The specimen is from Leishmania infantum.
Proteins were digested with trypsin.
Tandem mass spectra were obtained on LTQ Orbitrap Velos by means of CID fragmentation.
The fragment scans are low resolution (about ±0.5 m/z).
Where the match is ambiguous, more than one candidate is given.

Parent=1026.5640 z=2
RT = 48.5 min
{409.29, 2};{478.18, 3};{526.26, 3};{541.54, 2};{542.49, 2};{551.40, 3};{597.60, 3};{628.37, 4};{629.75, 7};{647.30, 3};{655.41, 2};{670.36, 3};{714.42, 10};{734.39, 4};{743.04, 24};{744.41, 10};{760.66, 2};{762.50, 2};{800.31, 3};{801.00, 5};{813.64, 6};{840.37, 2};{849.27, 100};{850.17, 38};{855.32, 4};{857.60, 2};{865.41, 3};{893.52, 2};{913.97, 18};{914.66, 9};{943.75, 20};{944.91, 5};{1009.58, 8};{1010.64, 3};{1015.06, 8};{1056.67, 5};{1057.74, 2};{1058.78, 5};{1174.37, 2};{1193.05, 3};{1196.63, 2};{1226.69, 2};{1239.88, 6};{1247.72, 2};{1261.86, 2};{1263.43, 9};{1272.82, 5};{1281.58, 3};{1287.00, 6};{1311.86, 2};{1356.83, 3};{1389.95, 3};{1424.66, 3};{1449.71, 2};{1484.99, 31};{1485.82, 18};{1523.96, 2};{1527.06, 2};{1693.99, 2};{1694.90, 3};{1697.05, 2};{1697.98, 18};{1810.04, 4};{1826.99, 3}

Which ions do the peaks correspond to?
[(943.75, "y9"), (1056.67, "y10 +L"), (1287.00, "y12 +DD"), (1484.99, "y14 +PT"), (743.04, "y14^2"), (849.27, "y16^2 +PD"), (913.97, "y17^2 +E"), (1196.63, "b11"), (1311.86, "b12 +D"), (1424.66, "b13 +I"), (1523.96, "b14 +V"), (1693.99, "b16 +AV"), (944.91, "y9 isotope"), (1057.74, "y10 isotope"), (1485.82, "y14 isotope")]

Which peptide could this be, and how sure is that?
IIEPDPTDDLSDIVAVVLK, probability 0.99

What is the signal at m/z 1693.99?
The peak at m/z 1693.99 is assigned to b16, which represents the first 16 residues (IIEPDPTDDLSDIVAV), charge 1+.

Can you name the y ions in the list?
y9, y10, y12, y14, y16 and y17.